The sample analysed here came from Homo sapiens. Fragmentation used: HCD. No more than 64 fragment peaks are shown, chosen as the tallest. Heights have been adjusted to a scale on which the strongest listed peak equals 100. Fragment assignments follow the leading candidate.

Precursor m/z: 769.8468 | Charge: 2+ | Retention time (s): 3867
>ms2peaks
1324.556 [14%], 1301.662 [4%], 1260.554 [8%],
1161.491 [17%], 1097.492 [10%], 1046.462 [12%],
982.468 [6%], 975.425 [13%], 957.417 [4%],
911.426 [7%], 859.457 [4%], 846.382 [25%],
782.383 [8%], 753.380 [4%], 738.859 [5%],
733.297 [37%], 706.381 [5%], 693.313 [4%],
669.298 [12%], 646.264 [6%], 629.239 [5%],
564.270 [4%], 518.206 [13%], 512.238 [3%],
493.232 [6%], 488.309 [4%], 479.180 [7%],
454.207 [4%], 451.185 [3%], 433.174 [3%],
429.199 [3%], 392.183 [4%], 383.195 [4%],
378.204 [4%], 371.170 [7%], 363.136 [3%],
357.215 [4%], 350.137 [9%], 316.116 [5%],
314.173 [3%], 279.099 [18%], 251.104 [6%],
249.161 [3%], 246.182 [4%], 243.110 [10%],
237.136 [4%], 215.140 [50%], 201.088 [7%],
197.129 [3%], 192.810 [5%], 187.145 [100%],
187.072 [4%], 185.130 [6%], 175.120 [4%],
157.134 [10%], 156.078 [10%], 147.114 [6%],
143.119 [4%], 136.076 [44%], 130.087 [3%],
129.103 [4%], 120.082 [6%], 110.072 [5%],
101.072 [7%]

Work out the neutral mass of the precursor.
1537.679 Da = 2 × (m/z − 1.00728).

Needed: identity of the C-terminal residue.
It is histidine (H).

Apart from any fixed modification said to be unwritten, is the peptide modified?
Yes. Present: oxidation on M10.

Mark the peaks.
y1: 156.078
y2: 243.110
y3: 371.170
y4: 518.206
y5: 646.264
y6: 733.297
y7: 846.382
y8: 975.425
y9: 1046.462
y10: 1161.491
y11: 1324.556
b2: 215.140
b3: 378.204
b4: 493.232
b5: 564.270
b6: 693.313
y4-CH4SO: 454.207
y5-NH3: 629.239
y6-CH4SO: 669.298
y7-CH4SO: 782.383
y8-CH4SO: 911.426
y8-H2O: 957.417
y9-CH4SO: 982.468
y10-CH4SO: 1097.492
y11-CH4SO: 1260.554
b2-H2O: 197.129
a2: 187.145
internal-DA: 187.072
internal-AE: 201.088
internal-YD-CO: 251.104
internal-YD: 279.099
internal-AEL: 314.173
internal-DAE: 316.116
internal-YDA: 350.137
internal-SQM[+15.9949]: 363.136
internal-LYD: 392.183
internal-DAEL: 429.199
internal-YDAE: 479.180
imm(Q): 101.072
imm(H): 110.072
imm(Y): 136.076

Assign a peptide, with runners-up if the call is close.
TLYDAELSQM[+15.9949]QSH, 99%

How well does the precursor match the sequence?
Since the calculated m/z is 769.8432, the error works out to +4.7 ppm.

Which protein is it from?
Keratin, type II cytoskeletal 3 (KRT3, P12035), residues 337 to 349.

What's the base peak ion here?
Peak at m/z 187.145, assigned a2: the first 2 residues (TL), charge 1+, minus CO.

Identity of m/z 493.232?
Ion: b4. m/z: 493.232. Corresponds to the first 4 residues (TLYD), charge 1+.